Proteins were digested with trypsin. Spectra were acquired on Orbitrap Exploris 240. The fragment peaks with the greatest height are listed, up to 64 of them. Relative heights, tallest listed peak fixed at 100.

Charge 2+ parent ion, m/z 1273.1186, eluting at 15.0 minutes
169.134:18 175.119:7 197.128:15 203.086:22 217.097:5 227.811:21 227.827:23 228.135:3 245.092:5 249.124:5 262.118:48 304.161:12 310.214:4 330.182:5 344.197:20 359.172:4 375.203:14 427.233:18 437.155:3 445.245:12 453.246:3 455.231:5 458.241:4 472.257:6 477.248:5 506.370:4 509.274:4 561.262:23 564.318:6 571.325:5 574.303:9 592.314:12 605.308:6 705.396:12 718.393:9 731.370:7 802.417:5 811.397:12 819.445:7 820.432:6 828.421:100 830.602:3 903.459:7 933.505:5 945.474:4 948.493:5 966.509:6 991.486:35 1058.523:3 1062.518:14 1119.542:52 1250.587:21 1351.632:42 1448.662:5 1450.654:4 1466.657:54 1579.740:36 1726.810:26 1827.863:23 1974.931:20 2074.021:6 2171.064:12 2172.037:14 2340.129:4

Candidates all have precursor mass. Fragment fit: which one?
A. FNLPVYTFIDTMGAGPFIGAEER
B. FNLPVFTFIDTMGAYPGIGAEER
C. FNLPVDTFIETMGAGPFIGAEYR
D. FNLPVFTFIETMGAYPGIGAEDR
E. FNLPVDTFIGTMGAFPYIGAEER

B (FNLPVFTFIDTMGAYPGIGAEER). How many b and y ions does each candidate match? 11 for A, 23 for B, 8 for C, 15 for D and 11 for E.

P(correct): 0.99
Fragment matches:
169.134: internal-PV-28
175.119: y1
197.128: internal-PV
228.135: internal-NL
245.092: b2-17
249.124: internal-FT
262.118: b2
304.161: y2
310.214: internal-LPV
344.197: internal-PVF
375.203: b3
445.245: internal-PVFT
455.231: b4-17
472.257: b4
509.274: internal-FTFI
561.262: y5
571.325: b5
592.314: internal-PVFTF
705.396: internal-PVFTFI
718.393: b6
731.370: y7
802.417: b7-17
811.397: y8-17
819.445: b7
828.421: y8
948.493: b8-18
966.509: b8
991.486: y9
1062.518: y10
1119.542: y11
1250.587: y12
1351.632: y13
1448.662: y14-18
1466.657: y14
1579.740: y15
1726.810: y16
1827.863: y17
1974.931: y18
2171.064: y20